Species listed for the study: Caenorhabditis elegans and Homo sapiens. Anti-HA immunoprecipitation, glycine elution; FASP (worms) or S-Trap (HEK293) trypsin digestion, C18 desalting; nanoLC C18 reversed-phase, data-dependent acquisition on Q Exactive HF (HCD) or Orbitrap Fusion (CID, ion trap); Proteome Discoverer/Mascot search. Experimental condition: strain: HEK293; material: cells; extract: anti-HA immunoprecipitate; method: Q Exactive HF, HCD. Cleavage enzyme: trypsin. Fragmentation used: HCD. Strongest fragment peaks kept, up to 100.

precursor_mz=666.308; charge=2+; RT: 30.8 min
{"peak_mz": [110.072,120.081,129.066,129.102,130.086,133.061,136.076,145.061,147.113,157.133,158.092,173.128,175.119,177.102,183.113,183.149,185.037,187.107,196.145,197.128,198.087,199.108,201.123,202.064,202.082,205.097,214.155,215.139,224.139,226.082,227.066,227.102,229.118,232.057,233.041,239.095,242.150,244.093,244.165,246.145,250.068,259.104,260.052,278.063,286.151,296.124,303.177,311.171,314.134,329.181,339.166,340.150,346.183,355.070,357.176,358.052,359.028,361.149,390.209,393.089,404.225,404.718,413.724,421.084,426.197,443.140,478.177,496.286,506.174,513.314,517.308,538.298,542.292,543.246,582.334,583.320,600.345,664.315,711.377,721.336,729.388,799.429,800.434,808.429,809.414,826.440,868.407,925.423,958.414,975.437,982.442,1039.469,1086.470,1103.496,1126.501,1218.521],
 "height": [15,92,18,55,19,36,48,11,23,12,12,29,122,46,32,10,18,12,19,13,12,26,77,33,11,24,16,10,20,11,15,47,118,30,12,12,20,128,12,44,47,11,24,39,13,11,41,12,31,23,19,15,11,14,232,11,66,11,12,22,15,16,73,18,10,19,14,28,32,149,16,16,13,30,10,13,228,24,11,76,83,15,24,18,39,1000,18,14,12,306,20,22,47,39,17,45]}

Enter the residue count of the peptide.
11 residues.

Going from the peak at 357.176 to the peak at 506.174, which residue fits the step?
For a gap of 148.998, the match is cysteine (C) with methylthio (MMTS) blocking, with residue mass 148.997.

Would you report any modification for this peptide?
Yes, it carries methylthio (MMTS) blocking on C4.

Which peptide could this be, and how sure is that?
LDQC(mmts)PESPLQR (prob. 0.99)

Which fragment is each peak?
  175.12 y1
  303.18 y2
  513.31 y4
  600.35 y5
  729.39 y6
  826.44 y7
  413.72 y7(2+)
  975.44 y8
  1103.50 y9
  1218.52 y10
  229.12 b2
  357.18 b3
  506.17 b4
  158.09 y1-NH3
  286.15 y2-NH3
  496.29 y4-NH3
  582.33 y5-H2O
  583.32 y5-NH3
  711.38 y6-H2O
  808.43 y7-H2O
  809.41 y7-NH3
  404.72 y7-H2O(2+)
  958.41 y8-NH3
  1086.47 y9-NH3
  543.25 y9-H2O(2+)
  339.17 b3-H2O
  340.15 b3-NH3
  201.12 a2
  329.18 a3
  478.18 a4
  199.11 internal PE-CO
  214.16 internal LQ-CO
  227.10 internal PE
  242.15 internal LQ
  244.09 internal DQ
  250.07 internal QC(mmts)-CO
  278.06 internal QC(mmts)
  296.12 internal PES-H2O
  314.13 internal PES
  393.09 internal DQC(mmts)